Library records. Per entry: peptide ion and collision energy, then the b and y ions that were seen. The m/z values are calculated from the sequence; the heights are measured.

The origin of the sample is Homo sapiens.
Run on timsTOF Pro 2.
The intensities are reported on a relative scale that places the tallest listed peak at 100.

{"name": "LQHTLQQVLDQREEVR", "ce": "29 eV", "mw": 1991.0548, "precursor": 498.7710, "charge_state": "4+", "peaks": {"274.187": [43, "y(2)"],"344.690": [32, "y(5)++"],"361.203": [10, "b(6)++"],"379.209": [62, "b(3)"],"403.230": [23, "y(3)"],"408.720": [100, "y(6)++"],"466.233": [66, "y(7)++"],"480.257": [63, "b(4)"],"522.775": [53, "y(8)++"],"532.273": [24, "y(4)"],"572.309": [44, "y(9)++"],"593.341": [29, "b(5)"],"636.339": [38, "y(10)++"],"700.368": [28, "y(11)++"],"721.399": [8, "b(6)"],"795.423": [8, "b(13)++"],"849.458": [21, "b(7)"],"875.963": [18, "y(14)++"],"931.459": [42, "y(7)"]}}

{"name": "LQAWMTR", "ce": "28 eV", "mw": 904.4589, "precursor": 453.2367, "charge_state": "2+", "peaks": {"242.150": [25, "b(2)"],"276.167": [27, "y(2)"],"313.187": [59, "b(3)"],"407.207": [43, "y(3)"],"593.286": [100, "y(4)"],"664.324": [57, "y(5)"],"731.354": [33, "b(6)"],"792.382": [66, "y(6)"]}}

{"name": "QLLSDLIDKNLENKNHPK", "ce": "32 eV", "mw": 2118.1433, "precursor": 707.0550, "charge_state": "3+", "peaks": {"242.150": [37, "b(2)"],"355.234": [11, "b(3)"],"490.270": [66, "y(8)++"],"611.339": [60, "y(10)++"],"623.362": [26, "y(5)"],"737.405": [22, "y(6)"],"781.936": [60, "y(13)++"],"839.450": [100, "y(14)++"],"866.448": [23, "y(7)"],"882.966": [62, "y(15)++"],"939.508": [23, "y(16)++"]}}

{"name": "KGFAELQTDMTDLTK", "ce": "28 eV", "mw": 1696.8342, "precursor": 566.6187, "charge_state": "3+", "peaks": {"333.192": [20, "b(3)"],"361.245": [30, "y(3)"],"387.711": [87, "b(7)++"],"404.229": [13, "b(4)"],"438.235": [48, "b(8)++"],"476.271": [21, "y(4)"],"495.748": [36, "b(9)++"],"533.272": [48, "b(5)"],"577.319": [32, "y(5)"],"646.356": [53, "b(6)"],"708.360": [100, "y(6)"],"774.414": [13, "b(7)"],"823.387": [23, "y(7)"],"875.462": [48, "b(8)"],"924.434": [6, "y(8)"],"990.489": [15, "b(9)"]}}

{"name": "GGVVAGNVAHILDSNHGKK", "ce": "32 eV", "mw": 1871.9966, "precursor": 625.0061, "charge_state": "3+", "peaks": {"313.187": [57, "b(4)"],"332.229": [83, "y(3)"],"441.246": [43, "b(6)"],"555.289": [24, "b(7)"],"583.331": [12, "y(5)"],"610.331": [81, "y(11)++"],"645.844": [59, "b(14)++"],"670.363": [57, "y(6)"],"702.865": [25, "b(15)++"],"716.886": [33, "y(13)++"],"745.397": [70, "y(14)++"],"780.916": [27, "y(15)++"],"785.390": [13, "y(7)"],"830.450": [100, "y(16)++"],"898.474": [56, "y(8)"],"1011.558": [26, "y(9)"],"1148.617": [30, "y(10)"],"1489.787": [22, "y(14)"]}}

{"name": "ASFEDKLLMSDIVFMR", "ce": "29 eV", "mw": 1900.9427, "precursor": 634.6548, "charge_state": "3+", "peaks": {"306.145": [31, "b(3)"],"306.159": [40, "y(2)"],"453.228": [86, "y(3)"],"518.263": [45, "b(9)++"],"550.214": [21, "b(5)"],"552.296": [95, "y(4)"],"619.292": [72, "b(11)++"],"665.380": [48, "y(5)"],"678.309": [30, "b(6)"],"734.389": [94, "y(12)++"],"780.407": [44, "y(6)"],"791.393": [68, "b(7)"],"798.910": [72, "y(13)++"],"867.439": [100, "y(7)"],"872.444": [13, "y(14)++"],"904.477": [21, "b(8)"],"998.480": [35, "y(8)"],"1035.518": [49, "b(9)"],"1122.550": [11, "b(10)"],"1224.648": [45, "y(10)"],"1237.577": [21, "b(11)"],"1350.661": [9, "b(12)"]}}

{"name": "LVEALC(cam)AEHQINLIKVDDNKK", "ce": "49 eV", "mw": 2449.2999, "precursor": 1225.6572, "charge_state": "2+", "peaks": {"389.251": [62, "y(3)"],"504.278": [71, "y(4)"],"619.305": [71, "y(5)"],"757.391": [100, "b(7)"],"1023.493": [90, "b(9)"],"1186.679": [26, "y(10)"]}}

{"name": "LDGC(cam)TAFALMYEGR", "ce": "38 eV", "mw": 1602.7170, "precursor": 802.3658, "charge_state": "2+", "peaks": {"232.140": [34, "y(2)"],"286.140": [18, "b(3)"],"361.183": [32, "y(3)"],"446.170": [36, "b(4)"],"524.246": [62, "y(4)"],"547.218": [7, "b(5)"],"618.255": [8, "b(6)"],"655.287": [100, "y(5)"],"765.324": [16, "b(7)"],"768.371": [62, "y(6)"],"836.361": [37, "b(8)"],"839.408": [65, "y(7)"],"949.445": [17, "b(9)"],"986.476": [71, "y(8)"],"1057.514": [29, "y(9)"],"1080.485": [42, "b(10)"],"1158.561": [29, "y(10)"],"1318.592": [8, "y(11)"],"1375.613": [24, "y(12)"],"1490.640": [17, "y(13)"]}}

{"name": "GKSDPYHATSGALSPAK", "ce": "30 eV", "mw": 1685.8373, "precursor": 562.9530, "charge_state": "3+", "peaks": {"315.203": [63, "y(3)"],"388.183": [31, "b(4)"],"393.182": [45, "b(7)++"],"402.235": [65, "y(4)"],"428.701": [51, "b(8)++"],"551.252": [35, "b(11)++"],"643.377": [42, "y(7)"],"648.299": [65, "b(6)"],"650.338": [100, "y(13)++"],"730.409": [46, "y(8)"],"831.457": [79, "y(9)"],"902.494": [44, "y(10)"],"1039.553": [12, "y(11)"],"1172.533": [61, "b(12)"]}}